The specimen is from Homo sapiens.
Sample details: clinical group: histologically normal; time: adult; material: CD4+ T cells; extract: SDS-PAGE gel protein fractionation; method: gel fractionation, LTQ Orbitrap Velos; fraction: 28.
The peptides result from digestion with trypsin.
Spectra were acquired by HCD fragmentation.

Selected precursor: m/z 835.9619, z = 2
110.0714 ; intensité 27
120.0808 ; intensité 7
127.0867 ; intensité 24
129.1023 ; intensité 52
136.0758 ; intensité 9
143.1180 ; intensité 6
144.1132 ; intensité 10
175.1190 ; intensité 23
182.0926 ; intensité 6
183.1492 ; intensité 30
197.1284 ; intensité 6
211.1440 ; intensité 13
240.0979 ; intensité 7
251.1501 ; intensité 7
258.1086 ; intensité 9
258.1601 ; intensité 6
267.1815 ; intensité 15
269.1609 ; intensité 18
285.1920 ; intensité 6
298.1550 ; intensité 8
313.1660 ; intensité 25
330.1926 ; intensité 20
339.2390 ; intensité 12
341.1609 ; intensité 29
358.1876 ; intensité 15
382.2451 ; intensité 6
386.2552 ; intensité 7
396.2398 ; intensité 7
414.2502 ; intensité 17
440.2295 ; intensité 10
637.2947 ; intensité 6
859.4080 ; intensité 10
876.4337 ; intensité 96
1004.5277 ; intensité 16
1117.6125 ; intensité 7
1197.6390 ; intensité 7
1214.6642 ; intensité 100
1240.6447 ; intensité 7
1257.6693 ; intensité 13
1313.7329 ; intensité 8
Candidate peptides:
* [Carbamyl]-KWVPIKPGQQGFSR 90%
Molecular formula: C77H119N23O19
Error: +2.4 ppm
Intensity explained: 59%
Bonds covered: 6 of 13
Source protein: Ena/VASP-like protein (EVL, Q9UI08)
Protein's organism: Homo sapiens
Measured neutral mass: 1669.909 Da
Peak assignments:
immonium F	120.0808
a1	144.1132
y1	175.1190
PI-CO internal	183.1492
VP internal	197.1284
PI internal	211.1440
a2	330.1926
PIK internal	339.2390
b2-NH3	341.1609
b2	358.1876
b3-NH3	440.2295
y8-NH3	859.4080
y8	876.4337
y9	1004.5277
y10	1117.6125
y11-NH3	1197.6390
y11	1214.6642
y12	1313.7329